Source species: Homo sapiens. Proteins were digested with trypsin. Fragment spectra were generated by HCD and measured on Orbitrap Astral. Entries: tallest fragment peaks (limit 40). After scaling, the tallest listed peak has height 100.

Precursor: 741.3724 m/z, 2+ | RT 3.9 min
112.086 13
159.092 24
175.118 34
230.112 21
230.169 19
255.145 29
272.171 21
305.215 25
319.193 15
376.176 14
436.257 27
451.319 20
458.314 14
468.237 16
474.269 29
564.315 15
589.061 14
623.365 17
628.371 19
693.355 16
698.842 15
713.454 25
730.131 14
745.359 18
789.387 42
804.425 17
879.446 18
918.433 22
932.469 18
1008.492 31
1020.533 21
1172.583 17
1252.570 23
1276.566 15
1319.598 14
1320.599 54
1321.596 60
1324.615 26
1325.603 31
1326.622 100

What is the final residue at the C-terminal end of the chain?
That is arginine (R).

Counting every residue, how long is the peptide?
9 amino acid residues.

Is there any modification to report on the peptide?
Yes, the peptide bears a TMTpro tag on the N-terminus.

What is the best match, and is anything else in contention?
[+304.2071]-MQEWETTPR (secure, 99%)

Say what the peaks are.
  789.387 y(6)+
  175.118 y(1)+
  1008.492 b(5)+
  255.145 y(2)-NH3+
  474.269 y(4)+
  436.257 b(1)+
  305.215 whole tag
  159.092 imm W
  918.433 y(7)+
  272.171 y(2)+
  879.446 b(4)+
  693.355 b(3)+
  564.315 b(2)+
  112.086 imm R-NH3